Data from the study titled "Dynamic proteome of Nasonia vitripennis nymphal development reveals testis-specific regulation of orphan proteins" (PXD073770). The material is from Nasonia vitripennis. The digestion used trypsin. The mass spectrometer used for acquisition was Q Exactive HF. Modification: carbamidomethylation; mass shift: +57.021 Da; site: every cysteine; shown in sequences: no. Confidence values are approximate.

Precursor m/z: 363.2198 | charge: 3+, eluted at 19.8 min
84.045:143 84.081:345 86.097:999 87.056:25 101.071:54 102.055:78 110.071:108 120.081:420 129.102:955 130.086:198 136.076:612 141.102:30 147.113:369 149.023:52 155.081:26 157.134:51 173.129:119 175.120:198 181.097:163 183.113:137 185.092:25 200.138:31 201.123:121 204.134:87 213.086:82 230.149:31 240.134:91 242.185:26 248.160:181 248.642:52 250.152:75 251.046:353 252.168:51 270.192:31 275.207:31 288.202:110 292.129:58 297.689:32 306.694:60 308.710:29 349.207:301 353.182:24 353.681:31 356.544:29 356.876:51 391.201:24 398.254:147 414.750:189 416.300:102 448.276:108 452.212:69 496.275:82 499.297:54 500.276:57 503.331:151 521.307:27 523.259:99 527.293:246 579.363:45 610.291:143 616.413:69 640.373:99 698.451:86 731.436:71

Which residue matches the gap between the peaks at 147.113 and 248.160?
For a gap of 101.047, the match is threonine (T), with residue mass 101.048.

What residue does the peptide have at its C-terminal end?
K, that is, lysine.

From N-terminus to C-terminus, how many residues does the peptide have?
9 residues.

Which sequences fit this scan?
1. LRQELVTTK, high, 99%

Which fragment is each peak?
84.045 [immonium E-18] | 84.081 [immonium K-17] | 86.097 [immonium L/I] | 101.071 [immonium Q] | 102.055 [immonium E] | 129.102 [y1-18] | 130.086 [y1-17] | 147.113 [y1] | 230.149 [y2-18] | 248.160 [y2] | 270.192 [b2] | 349.207 [y3] | 398.254 [b3] | 448.276 [y4] | 499.297 [a4] | 527.293 [b4] | 640.373 [b5]